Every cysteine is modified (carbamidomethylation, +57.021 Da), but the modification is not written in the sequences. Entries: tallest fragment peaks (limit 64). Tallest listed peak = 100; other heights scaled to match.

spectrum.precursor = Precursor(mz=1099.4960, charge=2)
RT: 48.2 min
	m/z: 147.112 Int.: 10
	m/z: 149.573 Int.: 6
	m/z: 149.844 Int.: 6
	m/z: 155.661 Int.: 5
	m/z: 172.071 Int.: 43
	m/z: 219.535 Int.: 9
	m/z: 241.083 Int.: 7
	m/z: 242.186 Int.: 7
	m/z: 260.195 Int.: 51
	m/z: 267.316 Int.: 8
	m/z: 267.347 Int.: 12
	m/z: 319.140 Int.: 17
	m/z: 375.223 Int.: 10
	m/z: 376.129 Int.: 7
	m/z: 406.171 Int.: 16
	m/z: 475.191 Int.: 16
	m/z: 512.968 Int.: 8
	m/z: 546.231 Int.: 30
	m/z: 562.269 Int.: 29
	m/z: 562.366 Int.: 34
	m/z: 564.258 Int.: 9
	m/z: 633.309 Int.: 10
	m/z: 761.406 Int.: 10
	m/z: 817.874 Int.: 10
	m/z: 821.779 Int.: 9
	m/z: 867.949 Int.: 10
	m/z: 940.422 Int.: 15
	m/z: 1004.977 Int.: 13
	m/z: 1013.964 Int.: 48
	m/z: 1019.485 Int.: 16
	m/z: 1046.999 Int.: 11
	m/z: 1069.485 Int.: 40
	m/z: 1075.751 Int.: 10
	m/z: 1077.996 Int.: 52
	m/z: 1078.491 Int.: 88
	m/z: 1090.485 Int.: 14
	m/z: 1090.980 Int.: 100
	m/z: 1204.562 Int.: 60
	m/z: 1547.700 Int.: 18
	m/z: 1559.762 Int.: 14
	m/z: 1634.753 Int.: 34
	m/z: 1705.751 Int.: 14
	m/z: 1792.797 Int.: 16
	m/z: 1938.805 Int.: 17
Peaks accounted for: {"1090.980": "precursor-NH3++", "1204.562": "y10+", "260.195": "y2+", "1013.964": "y18++", "172.071": "b1+", "1634.753": "y14+", "546.231": "b5-H2O+", "1547.700": "y13+", "319.140": "b2+", "1938.805": "b17+", "475.191": "b4-H2O+", "1792.797": "y16+", "406.171": "b3+", "1019.485": "y8+", "940.422": "y17++", "1090.485": "precursor-H2O++", "817.874": "y14++", "761.406": "y6+", "375.223": "y3+", "147.112": "y1+", "633.309": "y5+", "242.186": "y2-H2O+"}
Best match: (carb)-QFSSASSQQGQEEKEEDLK (prob. 99%)
PTMs: carbamylation on the N-terminus; Formula: C89H140N26O39; Theoretical neutral mass: 2196.9771 Da; Intensity explained: 59%; Source protein: Translation initiation factor eIF2B subunit gamma (EIF2B3, Q9NR50); Location: 236-254; Order taken from the database: S4-A5, S7-Q9, G10-Q11

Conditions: The specimen is from Homo sapiens. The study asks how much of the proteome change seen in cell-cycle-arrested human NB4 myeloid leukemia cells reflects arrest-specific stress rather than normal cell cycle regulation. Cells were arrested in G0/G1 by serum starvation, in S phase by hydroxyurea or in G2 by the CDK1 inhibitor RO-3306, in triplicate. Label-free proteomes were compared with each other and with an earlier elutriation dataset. Experimental condition: strain: NB4; material: cells; medium: RPMI-1640; method: label-free nanoLC-MS/MS, Q Exactive, Top10 HCD. Digest: trypsin. For these spectra the fragmentation method was HCD.